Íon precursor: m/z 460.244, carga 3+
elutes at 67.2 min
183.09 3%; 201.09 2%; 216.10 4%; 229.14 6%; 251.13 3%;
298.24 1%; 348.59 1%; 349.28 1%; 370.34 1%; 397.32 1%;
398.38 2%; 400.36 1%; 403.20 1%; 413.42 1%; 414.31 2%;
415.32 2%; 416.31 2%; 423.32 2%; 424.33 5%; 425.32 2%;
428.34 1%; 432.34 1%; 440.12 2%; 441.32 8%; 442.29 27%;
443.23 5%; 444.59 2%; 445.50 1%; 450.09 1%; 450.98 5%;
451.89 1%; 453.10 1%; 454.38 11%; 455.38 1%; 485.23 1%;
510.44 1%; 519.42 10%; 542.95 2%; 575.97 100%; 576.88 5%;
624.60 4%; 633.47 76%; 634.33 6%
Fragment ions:
  519.42 y8++
  575.97 y9++ +L
  633.47 y10++ +D
  229.14 b2+ +ID
  201.09 a2+
  454.38 precursor-H2O+++
Proposed peptide: IDLEIVRDKDY
Assignment confidence: 99%
Competing matches: n/a
Modified residues: none | Molecular formula: C61H99N15O21 | Explained intensity: 65% | From protein: Polyribonucleotide nucleotidyltransferase (pnp, O51745) | Protein positions: 706-716 | Protein's organism: Borreliella burgdorferi | Neutral mass: 1377.710 Da

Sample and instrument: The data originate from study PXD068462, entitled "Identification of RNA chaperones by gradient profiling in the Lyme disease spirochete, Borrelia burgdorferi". The biological source of the sample is Borreliella burgdorferi. For digestion, trypsin was used. Instrument used: LTQ Orbitrap Velos. Fragmentation used: CID. Fragment tolerance: 0.5 m/z.